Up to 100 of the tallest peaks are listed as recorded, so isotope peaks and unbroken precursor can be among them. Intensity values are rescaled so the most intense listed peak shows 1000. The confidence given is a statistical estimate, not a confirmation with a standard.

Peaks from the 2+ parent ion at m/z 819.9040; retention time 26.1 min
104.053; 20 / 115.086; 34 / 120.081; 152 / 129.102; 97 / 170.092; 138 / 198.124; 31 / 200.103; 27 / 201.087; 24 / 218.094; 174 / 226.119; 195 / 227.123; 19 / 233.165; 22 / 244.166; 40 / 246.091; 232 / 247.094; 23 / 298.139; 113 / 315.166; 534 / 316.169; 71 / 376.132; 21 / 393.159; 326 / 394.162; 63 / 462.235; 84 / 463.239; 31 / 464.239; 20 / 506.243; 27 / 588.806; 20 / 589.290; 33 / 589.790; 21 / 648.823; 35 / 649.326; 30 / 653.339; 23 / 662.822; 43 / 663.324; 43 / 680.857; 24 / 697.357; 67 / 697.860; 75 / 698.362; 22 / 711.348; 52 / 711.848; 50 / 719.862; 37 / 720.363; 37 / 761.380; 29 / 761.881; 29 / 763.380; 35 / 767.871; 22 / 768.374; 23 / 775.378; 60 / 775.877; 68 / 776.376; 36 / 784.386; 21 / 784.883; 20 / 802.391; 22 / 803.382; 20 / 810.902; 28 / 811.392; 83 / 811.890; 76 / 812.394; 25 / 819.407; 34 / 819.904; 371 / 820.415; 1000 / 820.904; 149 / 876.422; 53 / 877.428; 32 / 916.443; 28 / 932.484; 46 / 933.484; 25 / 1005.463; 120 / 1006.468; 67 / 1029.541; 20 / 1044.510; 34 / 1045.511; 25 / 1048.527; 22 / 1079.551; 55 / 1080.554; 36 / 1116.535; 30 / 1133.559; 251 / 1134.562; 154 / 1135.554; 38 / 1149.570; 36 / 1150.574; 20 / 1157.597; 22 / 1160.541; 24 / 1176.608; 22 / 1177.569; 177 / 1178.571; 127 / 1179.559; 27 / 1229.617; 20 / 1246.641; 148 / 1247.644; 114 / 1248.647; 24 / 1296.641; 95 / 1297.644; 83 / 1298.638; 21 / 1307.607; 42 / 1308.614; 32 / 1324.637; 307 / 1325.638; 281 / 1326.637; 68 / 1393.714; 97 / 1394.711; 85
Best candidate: NMFIKEREEFPQA (confidence 99%)
Molecular formula: C73H111N19O22S; Calculated mass: 1637.7872 Da; Matched intensity: 72%; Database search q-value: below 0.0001; Protein: UDP-N-acetylmuramoyl-L-alanyl-D-glutamate--2,6-diaminopimelate ligase (murE, B2UPL3); Location: 489-501; Protein's organism: Akkermansia muciniphila; Neutral mass: 1637.793 Da; Residues whose order the peaks leave open: N1-M2, R7-E8
Labelled peaks:
ion	m/z
y(3)	315.166
parent(2+)	819.904
b(3)	393.159
b(10)	1324.637
b(10) 13C	1325.638
y(9)	1133.559
b(2)	246.091
int. PQ	226.119
b(9)	1177.569
a(2)	218.094
y(9) 13C	1134.562
immonium F	120.081
y(10)	1246.641
b(9) 13C	1178.571
y(8)	1005.463
y(10) 13C	1247.644
y(3)-NH3	298.139
y(11)	1393.714
a(10)	1296.641
y(11) 13C	1394.711
y(4)	462.235
parent-NH3(2+)	811.392
a(10) 13C	1297.644
parent-NH3(2+) 13C	811.890
y(11)(2+) 13C	697.860
y(3) 13C	316.169
b(12)(2+) 13C	775.877
b(10) 13C2	1326.637
y(11)(2+)	697.357
y(8) 13C	1006.468
b(3) 13C	394.162
b(12)(2+)	775.378
y(7)	876.422
b(11)(2+)	711.348
b(11)(2+) 13C	711.848
b(10)(2+) 13C	663.324
b(10)(2+)	662.822
b(10)-NH3	1307.607
a(9)	1149.570
b(12)(2+) 13C2	776.376
b(6)	763.380
b(9)(2+)	589.290
y(7) 13C	877.428
b(10)-NH3 13C	1308.614
int. PQ-CO	198.124
y(4) 13C	463.239
y(9)-NH3	1116.535
parent-H2O(2+)	810.902
y(2)-H2O	200.103
b(4)	506.243
parent-NH3(2+) 13C2	812.394
y(10) 13C2	1248.647
b(9)-NH3	1160.541
y(2)-NH3	201.087
b(2) 13C	247.094
b(8)	1048.527
y(11)(2+) 13C2	698.362
b(9)(2+) 13C	589.790
b(3)-NH3	376.132
a(10) 13C2	1298.638
y(10)-NH3	1229.617
a(9) 13C	1150.574
immonium M	104.053
y(4) 13C2	464.239
int. PQ 13C	227.123

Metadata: Source species: Akkermansia muciniphila ATCC BAA-835. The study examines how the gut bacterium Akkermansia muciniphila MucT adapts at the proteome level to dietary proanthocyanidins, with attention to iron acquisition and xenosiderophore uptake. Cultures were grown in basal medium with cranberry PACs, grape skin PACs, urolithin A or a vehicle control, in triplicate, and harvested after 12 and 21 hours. The protease here was trypsin. The measurements used Orbitrap Exploris 480 as the mass spectrometer and HCD for fragmentation.